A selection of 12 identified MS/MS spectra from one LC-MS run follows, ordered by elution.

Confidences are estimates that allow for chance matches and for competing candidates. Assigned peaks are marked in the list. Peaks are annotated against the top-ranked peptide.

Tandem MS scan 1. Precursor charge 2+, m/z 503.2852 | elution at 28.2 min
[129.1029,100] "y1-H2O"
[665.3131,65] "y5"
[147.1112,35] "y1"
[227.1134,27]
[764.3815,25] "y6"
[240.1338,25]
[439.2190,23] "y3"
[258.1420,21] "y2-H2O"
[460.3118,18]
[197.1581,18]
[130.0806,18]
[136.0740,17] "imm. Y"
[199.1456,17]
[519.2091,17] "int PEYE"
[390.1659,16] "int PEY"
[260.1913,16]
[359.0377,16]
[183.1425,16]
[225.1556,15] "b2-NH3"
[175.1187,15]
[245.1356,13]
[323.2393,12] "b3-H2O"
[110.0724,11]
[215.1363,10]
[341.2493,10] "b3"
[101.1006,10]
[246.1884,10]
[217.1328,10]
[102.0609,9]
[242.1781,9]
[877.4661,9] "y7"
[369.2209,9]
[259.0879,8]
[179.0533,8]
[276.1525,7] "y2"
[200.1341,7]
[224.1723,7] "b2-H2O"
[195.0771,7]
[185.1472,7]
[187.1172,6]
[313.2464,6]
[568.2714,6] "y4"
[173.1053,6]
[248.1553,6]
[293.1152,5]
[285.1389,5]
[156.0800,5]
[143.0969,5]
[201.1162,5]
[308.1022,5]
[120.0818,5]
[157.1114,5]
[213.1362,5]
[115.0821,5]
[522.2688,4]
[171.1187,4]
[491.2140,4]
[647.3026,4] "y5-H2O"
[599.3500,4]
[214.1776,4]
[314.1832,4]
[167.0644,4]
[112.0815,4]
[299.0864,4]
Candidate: KLVPEYEK
Assignment confidence: secure, 99%
Modifications: none | Theoretical neutral mass: 1004.5542 Da | Explained intensity: 48% | Backbone bonds with an ion: 7 of 7 | Precursor neutral mass: 1004.556 Da | Residues whose order the peaks leave open: none

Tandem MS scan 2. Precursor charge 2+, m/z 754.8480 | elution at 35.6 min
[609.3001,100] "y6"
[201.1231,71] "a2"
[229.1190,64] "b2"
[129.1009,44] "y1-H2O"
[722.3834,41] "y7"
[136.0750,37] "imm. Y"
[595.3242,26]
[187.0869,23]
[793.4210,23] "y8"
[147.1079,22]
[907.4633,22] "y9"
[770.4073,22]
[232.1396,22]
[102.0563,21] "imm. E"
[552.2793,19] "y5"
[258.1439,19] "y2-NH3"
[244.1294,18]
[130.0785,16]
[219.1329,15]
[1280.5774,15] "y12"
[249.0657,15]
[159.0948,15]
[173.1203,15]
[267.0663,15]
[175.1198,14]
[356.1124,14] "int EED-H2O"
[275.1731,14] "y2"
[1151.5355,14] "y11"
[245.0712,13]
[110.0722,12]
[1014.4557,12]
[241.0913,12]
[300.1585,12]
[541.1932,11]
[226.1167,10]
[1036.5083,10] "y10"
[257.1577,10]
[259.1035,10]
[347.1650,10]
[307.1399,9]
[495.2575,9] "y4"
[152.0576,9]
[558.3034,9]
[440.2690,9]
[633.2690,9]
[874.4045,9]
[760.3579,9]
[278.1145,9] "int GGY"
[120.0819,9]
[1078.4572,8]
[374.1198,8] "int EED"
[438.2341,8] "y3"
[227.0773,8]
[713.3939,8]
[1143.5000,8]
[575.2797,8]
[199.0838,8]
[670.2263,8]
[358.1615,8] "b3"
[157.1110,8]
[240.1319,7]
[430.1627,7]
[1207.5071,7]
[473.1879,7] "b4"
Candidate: VEEDENAIGGGYQK
Assignment confidence: secure, 99%
Modifications: none | Theoretical neutral mass: 1507.6791 Da | Explained intensity: 53% | Backbone bonds with an ion: 11 of 13 | Precursor neutral mass: 1507.681 Da | Residues whose order the peaks leave open: V1-E2, Q13-K14
Probable second peptide in the scan: DAIEGM(+15.99)NGQDLDGR (2+, m/z 753.83): y1 175.12, y2 232.14, b3 300.16, y3 347.17, y5 575.28, y7 760.36, y8 874.40, y10 1078.46, y11 1207.51

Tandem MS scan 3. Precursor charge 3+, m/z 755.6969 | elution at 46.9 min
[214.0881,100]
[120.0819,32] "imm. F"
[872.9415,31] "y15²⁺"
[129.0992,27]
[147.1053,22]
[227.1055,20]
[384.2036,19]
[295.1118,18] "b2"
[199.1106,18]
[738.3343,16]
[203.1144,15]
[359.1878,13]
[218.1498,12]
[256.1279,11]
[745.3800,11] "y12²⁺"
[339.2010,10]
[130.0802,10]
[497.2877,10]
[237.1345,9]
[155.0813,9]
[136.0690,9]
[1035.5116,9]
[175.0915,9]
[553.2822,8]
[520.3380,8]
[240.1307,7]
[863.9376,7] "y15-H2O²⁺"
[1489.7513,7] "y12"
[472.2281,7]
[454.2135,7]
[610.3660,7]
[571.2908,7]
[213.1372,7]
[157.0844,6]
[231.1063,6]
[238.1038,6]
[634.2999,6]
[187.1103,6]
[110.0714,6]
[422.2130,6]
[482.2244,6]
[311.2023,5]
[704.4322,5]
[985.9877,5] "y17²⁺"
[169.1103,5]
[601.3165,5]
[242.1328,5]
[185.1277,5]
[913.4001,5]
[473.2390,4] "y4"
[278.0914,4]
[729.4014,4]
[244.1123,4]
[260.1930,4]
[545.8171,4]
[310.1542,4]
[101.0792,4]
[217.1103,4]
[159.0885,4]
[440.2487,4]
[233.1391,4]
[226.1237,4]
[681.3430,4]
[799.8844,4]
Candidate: FM(+15.99)PEPGTPEYEELKKNPDK
Assignment confidence: probable, 90%
Modifications: oxidation on M2 | Theoretical neutral mass: 2264.0671 Da | Explained intensity: 17% | Backbone bonds with an ion: 4 of 18 | Precursor neutral mass: 2264.069 Da | Residues whose order the peaks leave open: F1-M2, P3-E4, P5-T7, P8-K15, N16-K19

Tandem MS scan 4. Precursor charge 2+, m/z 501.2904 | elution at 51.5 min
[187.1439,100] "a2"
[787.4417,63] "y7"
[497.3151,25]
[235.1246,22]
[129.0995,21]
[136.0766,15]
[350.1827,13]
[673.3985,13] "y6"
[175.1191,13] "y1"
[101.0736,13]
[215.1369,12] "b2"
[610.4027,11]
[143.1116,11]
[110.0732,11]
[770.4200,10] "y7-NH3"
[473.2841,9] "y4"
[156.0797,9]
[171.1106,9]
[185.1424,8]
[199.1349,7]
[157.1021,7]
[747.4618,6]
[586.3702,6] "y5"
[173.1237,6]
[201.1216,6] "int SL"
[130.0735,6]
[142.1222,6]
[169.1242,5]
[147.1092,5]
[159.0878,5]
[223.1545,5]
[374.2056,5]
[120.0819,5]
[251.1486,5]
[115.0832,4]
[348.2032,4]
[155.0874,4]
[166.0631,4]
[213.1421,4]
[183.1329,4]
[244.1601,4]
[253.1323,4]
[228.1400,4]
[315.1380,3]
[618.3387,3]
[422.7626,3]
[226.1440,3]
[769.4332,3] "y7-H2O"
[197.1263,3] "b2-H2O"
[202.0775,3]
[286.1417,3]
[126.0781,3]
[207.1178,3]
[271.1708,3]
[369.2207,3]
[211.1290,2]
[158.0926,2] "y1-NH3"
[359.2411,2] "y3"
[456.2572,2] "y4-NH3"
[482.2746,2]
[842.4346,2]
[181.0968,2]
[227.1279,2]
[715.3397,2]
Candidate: TINSLNALR
Assignment confidence: secure, 99%
Modifications: none | Theoretical neutral mass: 1000.5665 Da | Explained intensity: 44% | Backbone bonds with an ion: 6 of 8 | Precursor neutral mass: 1000.566 Da | Residues whose order the peaks leave open: T1-I2, A7-L8

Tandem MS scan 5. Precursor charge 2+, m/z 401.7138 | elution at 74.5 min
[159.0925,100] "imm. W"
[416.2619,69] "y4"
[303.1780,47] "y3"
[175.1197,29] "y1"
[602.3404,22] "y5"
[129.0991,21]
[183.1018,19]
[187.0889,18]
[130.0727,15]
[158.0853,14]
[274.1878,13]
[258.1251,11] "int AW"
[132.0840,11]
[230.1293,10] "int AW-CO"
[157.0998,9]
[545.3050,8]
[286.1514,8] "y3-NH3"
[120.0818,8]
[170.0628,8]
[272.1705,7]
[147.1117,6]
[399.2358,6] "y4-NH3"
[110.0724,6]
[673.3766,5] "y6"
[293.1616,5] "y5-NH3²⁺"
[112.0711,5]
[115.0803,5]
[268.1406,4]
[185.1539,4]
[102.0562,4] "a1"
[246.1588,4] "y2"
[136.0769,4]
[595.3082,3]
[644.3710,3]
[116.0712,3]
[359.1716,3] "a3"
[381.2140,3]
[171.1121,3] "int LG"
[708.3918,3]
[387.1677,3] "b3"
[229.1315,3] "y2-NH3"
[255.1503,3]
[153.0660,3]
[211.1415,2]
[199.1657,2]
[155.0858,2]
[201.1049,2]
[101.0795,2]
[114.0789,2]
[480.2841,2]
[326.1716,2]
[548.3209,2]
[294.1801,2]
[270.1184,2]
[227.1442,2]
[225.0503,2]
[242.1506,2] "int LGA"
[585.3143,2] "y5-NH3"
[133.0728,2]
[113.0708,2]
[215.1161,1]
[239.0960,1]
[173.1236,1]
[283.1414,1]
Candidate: (+42.01)-SAWLGAR
Assignment confidence: secure, 99%
Modifications: acetylation on the N-terminus | Theoretical neutral mass: 801.4133 Da | Explained intensity: 58% | Backbone bonds with an ion: 6 of 6 | Precursor neutral mass: 801.413 Da | Residues whose order the peaks leave open: none

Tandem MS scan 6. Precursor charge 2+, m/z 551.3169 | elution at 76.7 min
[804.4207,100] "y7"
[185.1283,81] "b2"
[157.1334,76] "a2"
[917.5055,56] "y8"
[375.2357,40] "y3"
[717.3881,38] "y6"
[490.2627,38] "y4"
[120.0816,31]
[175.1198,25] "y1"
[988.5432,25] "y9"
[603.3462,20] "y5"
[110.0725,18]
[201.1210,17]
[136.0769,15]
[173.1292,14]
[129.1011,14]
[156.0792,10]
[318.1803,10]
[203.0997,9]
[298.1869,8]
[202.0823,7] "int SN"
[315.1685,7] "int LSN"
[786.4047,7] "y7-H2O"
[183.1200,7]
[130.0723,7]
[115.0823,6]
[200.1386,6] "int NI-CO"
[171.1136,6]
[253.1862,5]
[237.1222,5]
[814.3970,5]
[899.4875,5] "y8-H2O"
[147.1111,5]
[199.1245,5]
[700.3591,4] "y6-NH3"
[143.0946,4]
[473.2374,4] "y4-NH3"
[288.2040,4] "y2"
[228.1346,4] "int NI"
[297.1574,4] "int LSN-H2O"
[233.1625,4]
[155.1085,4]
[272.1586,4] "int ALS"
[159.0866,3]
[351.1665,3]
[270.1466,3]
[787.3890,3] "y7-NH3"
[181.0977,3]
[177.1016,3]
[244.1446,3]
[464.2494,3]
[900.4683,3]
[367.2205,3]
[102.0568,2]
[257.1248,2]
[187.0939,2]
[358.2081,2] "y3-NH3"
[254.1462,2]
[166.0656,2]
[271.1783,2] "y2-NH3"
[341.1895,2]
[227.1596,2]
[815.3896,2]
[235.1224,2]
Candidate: LALSNIDSLR
Assignment confidence: secure, 99%
Modifications: none | Theoretical neutral mass: 1100.6190 Da | Explained intensity: 69% | Backbone bonds with an ion: 9 of 9 | Precursor neutral mass: 1100.619 Da | Residues whose order the peaks leave open: none

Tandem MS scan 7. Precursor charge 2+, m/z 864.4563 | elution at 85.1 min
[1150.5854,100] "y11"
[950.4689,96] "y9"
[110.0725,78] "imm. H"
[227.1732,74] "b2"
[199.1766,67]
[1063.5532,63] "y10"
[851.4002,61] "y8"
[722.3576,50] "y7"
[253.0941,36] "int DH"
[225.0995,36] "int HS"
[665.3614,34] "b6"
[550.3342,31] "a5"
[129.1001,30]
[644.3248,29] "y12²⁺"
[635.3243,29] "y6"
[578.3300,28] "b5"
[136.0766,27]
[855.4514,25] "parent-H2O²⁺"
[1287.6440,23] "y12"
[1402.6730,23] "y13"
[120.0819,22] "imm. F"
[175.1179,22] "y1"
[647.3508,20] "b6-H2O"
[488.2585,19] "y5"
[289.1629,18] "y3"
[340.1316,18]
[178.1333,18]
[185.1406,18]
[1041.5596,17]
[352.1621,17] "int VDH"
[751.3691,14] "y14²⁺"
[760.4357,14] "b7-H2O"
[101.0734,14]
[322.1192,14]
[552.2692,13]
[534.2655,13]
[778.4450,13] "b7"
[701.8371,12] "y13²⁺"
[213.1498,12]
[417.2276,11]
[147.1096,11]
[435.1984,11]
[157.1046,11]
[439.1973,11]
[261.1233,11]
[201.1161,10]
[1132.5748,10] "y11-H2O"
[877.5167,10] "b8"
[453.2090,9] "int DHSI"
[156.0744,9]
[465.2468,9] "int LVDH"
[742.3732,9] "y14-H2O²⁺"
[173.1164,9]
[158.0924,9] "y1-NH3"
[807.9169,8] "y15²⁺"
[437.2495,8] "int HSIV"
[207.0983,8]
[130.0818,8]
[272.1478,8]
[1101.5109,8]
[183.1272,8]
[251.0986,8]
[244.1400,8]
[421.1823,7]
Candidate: LLVDHSIVESFAQGGR
Assignment confidence: secure, 99%
Modifications: none | Theoretical neutral mass: 1726.9002 Da | Explained intensity: 72% | Backbone bonds with an ion: 13 of 15 | Precursor neutral mass: 1726.898 Da | Residues whose order the peaks leave open: A12-Q13

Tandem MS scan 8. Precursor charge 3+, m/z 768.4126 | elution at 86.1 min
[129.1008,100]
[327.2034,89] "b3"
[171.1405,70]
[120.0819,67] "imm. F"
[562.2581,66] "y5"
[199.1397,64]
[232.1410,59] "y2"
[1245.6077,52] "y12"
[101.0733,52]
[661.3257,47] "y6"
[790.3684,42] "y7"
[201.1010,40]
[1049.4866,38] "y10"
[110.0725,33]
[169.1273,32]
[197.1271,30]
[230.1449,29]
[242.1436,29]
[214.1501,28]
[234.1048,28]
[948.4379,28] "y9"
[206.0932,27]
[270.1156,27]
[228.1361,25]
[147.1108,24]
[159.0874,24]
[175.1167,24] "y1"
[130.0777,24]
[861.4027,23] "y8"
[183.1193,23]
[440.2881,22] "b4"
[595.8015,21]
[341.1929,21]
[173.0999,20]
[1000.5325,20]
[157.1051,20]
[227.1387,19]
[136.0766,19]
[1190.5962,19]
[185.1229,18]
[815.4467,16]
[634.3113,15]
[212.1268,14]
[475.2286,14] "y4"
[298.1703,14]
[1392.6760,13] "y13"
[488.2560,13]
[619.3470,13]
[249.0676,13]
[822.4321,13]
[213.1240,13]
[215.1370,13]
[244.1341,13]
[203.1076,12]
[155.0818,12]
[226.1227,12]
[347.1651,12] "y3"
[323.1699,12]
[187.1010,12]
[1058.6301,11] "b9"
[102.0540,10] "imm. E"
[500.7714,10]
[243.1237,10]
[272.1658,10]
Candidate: VVQILETKFPVTSAEVSQDGR
Assignment confidence: secure, 99%
Modifications: none | Theoretical neutral mass: 2302.2169 Da | Explained intensity: 35% | Backbone bonds with an ion: 14 of 20 | Taxon: Solanum tuberosum | Precursor neutral mass: 2302.216 Da | Residues whose order the peaks leave open: V1-Q3, L5-K8, P10-V11

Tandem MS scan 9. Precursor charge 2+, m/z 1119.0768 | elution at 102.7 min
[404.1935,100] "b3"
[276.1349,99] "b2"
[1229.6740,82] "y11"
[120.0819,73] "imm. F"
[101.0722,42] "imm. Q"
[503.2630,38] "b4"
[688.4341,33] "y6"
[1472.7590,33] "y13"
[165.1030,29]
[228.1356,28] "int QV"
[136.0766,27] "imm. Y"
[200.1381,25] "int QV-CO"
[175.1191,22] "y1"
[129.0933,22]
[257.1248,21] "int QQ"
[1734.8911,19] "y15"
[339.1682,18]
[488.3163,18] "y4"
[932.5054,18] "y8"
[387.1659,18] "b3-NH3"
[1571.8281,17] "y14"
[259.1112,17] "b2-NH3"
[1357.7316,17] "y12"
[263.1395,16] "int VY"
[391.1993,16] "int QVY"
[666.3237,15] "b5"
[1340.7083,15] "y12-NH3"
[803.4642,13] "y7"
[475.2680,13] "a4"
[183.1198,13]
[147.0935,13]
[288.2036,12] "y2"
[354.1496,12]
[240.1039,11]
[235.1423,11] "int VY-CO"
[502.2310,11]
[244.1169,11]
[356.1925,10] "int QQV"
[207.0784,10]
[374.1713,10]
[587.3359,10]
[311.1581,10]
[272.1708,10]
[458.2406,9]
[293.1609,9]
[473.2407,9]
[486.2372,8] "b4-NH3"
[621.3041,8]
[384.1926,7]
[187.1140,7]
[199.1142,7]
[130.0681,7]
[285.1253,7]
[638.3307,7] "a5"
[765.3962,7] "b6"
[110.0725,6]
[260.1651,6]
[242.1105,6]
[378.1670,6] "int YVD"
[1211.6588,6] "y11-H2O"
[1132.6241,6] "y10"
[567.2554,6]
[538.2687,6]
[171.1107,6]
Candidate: FQQVYVDQPTVEDTVSILR
Assignment confidence: secure, 99%
Modifications: none | Theoretical neutral mass: 2236.1376 Da | Explained intensity: 75% | Backbone bonds with an ion: 14 of 18 | Precursor neutral mass: 2236.139 Da | Residues whose order the peaks leave open: F1-Q2, T10-V11, T14-V15, S16-I17

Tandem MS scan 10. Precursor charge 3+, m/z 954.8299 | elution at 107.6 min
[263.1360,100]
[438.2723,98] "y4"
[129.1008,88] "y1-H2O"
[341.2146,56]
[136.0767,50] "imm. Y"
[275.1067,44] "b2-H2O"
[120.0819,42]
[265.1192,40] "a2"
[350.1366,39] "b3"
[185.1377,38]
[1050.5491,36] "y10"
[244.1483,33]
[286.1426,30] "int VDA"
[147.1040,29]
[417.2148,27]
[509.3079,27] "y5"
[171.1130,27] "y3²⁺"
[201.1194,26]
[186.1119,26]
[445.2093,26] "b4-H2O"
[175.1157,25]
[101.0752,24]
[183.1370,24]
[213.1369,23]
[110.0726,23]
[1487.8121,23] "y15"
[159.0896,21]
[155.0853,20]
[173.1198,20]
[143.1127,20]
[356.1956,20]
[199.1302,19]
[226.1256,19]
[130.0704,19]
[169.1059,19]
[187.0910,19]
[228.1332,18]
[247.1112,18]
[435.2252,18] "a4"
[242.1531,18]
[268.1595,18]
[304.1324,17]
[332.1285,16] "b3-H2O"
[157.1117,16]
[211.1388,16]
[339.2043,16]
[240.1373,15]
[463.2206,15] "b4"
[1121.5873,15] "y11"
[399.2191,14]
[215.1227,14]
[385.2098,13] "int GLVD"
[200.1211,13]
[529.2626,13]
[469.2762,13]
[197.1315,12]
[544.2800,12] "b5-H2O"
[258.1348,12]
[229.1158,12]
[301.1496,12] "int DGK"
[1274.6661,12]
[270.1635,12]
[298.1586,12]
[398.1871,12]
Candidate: EYGLVDAVIDDGKPGLVAPITDDAPPPK
Assignment confidence: probable, 90%
Modifications: none | Theoretical neutral mass: 2861.4699 Da | Explained intensity: 39% | Backbone bonds with an ion: 8 of 27 | Precursor neutral mass: 2861.468 Da | Residues whose order the peaks leave open: E1-G3, V5-K13, P14-V17, P19-D23, P26-K28

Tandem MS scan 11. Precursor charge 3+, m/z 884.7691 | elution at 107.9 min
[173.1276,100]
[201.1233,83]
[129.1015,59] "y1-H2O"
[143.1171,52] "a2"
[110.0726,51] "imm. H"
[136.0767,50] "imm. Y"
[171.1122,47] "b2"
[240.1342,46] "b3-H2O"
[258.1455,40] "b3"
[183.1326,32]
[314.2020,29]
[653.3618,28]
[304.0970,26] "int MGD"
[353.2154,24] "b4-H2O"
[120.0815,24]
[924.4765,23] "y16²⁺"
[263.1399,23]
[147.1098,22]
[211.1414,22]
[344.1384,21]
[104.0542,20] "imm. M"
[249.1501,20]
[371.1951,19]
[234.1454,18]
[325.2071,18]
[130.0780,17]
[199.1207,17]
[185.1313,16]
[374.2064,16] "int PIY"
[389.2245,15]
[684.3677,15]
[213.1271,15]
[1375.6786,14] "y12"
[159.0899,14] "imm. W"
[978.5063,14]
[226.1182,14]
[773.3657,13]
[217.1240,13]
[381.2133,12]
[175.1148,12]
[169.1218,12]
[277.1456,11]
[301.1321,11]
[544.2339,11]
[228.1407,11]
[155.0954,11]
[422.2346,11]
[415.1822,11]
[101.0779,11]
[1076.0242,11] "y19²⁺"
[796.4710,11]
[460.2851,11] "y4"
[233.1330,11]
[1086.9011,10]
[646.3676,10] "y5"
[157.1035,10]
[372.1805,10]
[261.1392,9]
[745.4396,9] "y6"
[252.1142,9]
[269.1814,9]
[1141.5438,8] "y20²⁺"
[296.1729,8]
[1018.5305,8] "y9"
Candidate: GISIMGDMPIYVGYHSADVWANKK
Assignment confidence: probable, 90%
Modifications: none | Theoretical neutral mass: 2651.2876 Da | Explained intensity: 40% | Backbone bonds with an ion: 10 of 23 | Precursor neutral mass: 2651.285 Da | Residues whose order the peaks leave open: G1-I2, G6-M8, P9-V12, G13-H15, S16-D18, A21-K24

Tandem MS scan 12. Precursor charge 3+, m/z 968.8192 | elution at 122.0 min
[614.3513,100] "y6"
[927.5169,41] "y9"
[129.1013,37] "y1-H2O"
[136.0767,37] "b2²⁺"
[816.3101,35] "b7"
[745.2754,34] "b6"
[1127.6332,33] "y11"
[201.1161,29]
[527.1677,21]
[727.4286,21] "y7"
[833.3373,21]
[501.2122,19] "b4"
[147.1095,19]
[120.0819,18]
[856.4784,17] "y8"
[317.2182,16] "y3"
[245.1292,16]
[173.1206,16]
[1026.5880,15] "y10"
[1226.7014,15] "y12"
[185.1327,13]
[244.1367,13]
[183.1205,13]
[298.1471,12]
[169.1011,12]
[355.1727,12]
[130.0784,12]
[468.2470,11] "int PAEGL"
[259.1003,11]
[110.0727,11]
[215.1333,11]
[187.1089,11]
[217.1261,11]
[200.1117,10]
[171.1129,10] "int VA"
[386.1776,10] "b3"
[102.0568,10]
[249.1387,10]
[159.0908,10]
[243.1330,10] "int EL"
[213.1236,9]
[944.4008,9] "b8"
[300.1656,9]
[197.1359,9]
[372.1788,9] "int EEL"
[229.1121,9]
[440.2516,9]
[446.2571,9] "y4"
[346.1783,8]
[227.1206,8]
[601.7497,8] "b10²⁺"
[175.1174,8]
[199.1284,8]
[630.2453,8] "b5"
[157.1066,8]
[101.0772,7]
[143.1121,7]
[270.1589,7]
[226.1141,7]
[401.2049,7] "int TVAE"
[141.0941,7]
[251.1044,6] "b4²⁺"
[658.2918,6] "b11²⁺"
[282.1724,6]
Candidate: RNDDEDAKEELYSLVTVAEIPAEGLK
Assignment confidence: secure, 99%
Modifications: none | Theoretical neutral mass: 2903.4400 Da | Explained intensity: 54% | Backbone bonds with an ion: 18 of 25 | Taxon: Solanum tuberosum | Precursor neutral mass: 2903.436 Da | Residues whose order the peaks leave open: R1-N2, Y12-L14, P21-A22, G24-K26

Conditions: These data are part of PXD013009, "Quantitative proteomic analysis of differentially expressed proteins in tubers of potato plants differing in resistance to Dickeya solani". Species of origin: Solanum tuberosum. The study compares tuber proteomes of potato cultivars and diploid Solanum hybrid clones that are highly resistant or susceptible to the soft-rot bacterium Dickeya solani. Tubers were wounded and inoculated with bacteria, mock-inoculated with water, or left intact, and sampled 8 hours later for label-free proteomics. Experimental condition: material: tuber tissue. The protein sample was treated with trypsin for digestion. Instrument | Q Exactive.